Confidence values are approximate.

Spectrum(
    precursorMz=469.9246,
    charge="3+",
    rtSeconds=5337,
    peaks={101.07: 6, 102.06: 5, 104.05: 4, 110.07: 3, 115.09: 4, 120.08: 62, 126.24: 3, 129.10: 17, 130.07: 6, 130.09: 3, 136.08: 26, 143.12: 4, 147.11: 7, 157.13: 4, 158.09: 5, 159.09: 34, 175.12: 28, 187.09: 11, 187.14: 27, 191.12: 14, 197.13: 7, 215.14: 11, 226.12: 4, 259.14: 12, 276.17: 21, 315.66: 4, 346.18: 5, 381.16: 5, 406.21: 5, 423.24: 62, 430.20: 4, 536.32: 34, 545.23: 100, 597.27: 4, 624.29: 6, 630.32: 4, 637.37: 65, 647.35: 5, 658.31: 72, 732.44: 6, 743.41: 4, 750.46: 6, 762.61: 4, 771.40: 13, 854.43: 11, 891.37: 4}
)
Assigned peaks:
- 175.12: y1 +R
- 276.17: y2 +T
- 423.24: y3 +F
- 536.32: y4 +L
- 637.37: y5 +T
- 750.46: y6 +L
- 430.20: b4
- 545.23: b5 +D
- 658.31: b6 +I
- 771.40: b7 +L
- 158.09: y1-NH3
- 259.14: y2-NH3
- 406.21: y3-NH3
- 732.44: y6-H2O
- 854.43: b8-H2O
- 630.32: a6
- 187.14: internal-LT-CO
- 197.13: internal-LT-H2O
- 215.14: internal-LT
- 102.06: Imm-E
- 120.08: Imm-F
Potential peptides:
#1 SRGEDILTLFTR (prob. 99%)
Elemental formula: C61H102N18O20; Precursor error: +0.1 ppm; Explained intensity: 75%; Backbone bonds with an ion: 8 of 11; Observed mass: 1406.752 Da

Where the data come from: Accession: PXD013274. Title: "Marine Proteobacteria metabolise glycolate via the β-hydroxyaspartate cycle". Taxonomy: Paracoccus denitrificans PD1222. Recorded for this sample: strain: PD1222; material: cells; time: mid-exponential phase; extract: SDS lysate, tryptic peptides (SP3). The sample was digested using trypsin. Instrument for these spectra: Q Exactive.